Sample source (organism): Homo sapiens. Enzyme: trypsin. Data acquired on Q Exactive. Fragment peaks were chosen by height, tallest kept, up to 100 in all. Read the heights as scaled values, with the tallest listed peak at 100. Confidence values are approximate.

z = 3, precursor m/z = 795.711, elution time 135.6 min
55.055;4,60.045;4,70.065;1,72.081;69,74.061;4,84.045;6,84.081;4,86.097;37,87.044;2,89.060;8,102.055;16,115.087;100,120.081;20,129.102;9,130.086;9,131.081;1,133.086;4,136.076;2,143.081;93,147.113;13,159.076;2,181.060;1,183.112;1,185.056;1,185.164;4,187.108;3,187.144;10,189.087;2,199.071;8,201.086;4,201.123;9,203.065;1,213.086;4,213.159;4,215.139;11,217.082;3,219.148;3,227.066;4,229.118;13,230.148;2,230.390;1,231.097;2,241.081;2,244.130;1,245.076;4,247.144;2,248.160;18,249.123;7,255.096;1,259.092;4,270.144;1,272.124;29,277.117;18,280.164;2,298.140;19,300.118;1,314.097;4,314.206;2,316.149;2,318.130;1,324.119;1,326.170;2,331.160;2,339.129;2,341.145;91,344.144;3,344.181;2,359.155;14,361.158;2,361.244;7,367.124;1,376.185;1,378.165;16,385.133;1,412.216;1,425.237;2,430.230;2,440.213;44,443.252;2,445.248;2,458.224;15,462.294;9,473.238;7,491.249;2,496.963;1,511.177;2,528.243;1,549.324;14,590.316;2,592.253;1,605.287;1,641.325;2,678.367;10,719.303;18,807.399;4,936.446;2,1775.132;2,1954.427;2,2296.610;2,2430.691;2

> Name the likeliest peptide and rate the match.
- [+43.0058]-VESVFETLVEDSAEEESTLTK - highly likely

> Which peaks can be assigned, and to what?
147.113 y1 | 74.061 y1^2 | 248.160 y2 | 361.244 y3 | 462.294 y4 | 549.324 y5 | 678.367 y6 | 936.446 y8 | 143.081 b1 | 272.124 b2 | 359.155 b3 | 458.224 b4 | 605.287 b5 | 129.102 y1-H2O | 130.086 y1-NH3 | 230.148 y2-H2O | 341.145 b3-H2O | 440.213 b4-H2O | 115.087 a1 | 244.130 a2 | 331.160 a3 | 430.230 a4 | 131.081 SA-CO internal | 159.076 SA internal | 185.056 DS-H2O internal | 185.164 LV-CO internal | 187.108 SV internal | 187.144 TL-CO internal | 189.087 ST internal | 199.071 ES-H2O internal | 201.086 AE internal | 201.123 VE-CO internal | 203.065 DS internal | 213.086 ET-H2O internal | 213.159 LV internal | 215.139 TL internal | 217.082 ES internal | 219.148 VF-CO internal | 227.066 ED-H2O internal | 229.118 VE internal | 231.097 ET internal | 241.081 EE-H2O internal | 245.076 ED internal | 247.144 VF internal | 249.123 FE-CO internal | 259.092 EE internal | 277.117 FE internal | 298.140 ESV-H2O internal | 300.118 EST-H2O internal | 314.206 TLV internal | 316.149 ESV internal | 318.130 EST internal | 326.170 ETL-H2O internal | 344.144 VED internal | 344.181 ETL internal | 376.185 VFE internal | 378.165 FET internal | 443.252 ETLV internal | 491.249 FETL internal | 60.045 immonium S | 72.081 immonium V | 84.045 immonium E-H2O | 84.081 immonium K-NH3 | 86.097 immonium L/I | 102.055 immonium E | 120.081 immonium F

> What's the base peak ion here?
The identity of the m/z 115.087 peak is a1: the first residue (V), charge 1+, minus CO.